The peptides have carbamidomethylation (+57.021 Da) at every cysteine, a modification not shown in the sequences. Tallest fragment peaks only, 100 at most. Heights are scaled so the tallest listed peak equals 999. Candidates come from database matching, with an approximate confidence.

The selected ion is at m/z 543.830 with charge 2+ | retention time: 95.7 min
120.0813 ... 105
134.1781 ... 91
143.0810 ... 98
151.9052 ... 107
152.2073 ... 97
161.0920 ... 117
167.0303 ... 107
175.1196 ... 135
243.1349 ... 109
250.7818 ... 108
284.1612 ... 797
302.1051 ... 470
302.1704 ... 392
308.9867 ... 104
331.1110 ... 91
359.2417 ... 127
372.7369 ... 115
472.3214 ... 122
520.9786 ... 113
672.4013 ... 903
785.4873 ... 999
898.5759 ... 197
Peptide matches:
  STLLEAIAIR [99%]
Modified residues: none; Calculated monoisotopic mass: 1085.6445 Da; Taxon: Liquorilactobacillus hordei; Stretches of unproven order: S1-T2, E5-A6, A8-I9
Interpreted peaks:
161.0920 a2
175.1196 y1
243.1349 int(LE)
284.1612 b3-H2O
302.1704 b3
359.2417 y3
472.3214 y4
672.4013 y6
785.4873 y7
898.5759 y8

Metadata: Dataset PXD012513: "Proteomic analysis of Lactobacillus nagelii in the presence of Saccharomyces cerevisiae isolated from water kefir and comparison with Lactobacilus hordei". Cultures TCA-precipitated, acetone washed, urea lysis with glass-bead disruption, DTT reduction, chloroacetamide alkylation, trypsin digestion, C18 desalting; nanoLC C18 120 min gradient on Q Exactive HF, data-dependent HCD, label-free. Sample conditions: organism: Liquorilactobacillus hordei; strain: TMW 1.1822; material: whole culture cells; treatment: none (single culture); time: 10 hour; medium: water kefir medium. Proteolytic enzyme: trypsin. Which instrument and fragmentation? Q Exactive HF and HCD.